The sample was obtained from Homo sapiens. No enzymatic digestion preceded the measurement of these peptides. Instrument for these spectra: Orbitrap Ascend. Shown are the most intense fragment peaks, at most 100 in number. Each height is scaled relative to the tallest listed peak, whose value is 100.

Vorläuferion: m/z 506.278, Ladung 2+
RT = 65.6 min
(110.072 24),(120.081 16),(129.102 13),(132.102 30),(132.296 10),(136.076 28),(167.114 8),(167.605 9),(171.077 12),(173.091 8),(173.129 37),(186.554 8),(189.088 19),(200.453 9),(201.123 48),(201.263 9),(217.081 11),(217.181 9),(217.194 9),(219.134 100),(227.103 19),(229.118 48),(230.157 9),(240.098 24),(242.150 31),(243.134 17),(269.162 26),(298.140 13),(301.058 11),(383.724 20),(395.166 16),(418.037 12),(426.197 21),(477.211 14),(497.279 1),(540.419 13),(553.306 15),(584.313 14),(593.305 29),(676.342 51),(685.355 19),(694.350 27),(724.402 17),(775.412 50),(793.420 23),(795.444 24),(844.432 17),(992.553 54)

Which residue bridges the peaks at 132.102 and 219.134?
Gap 87.032: serine (S), residue mass 87.032.

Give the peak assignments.
132.102: y1 +L, 219.134: y2 +S, 395.166: b3 +QEH, 593.305: b5 +VV, 694.350: b6 +T, 793.420: b7 +V, 201.123: y2-H2O, 240.098: b2-H2O, 477.211: b4-NH3, 676.342: b6-H2O, 775.412: b7-H2O, 110.072: imm(H)

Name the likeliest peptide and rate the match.
QEHVVTVSL
Probability correct: 0.99
Runners-up: nothing close

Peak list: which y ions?
y1 and y2.

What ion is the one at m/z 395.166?
m/z 395.166 represents b3, namely the first 3 residues (QEH), charge 1+.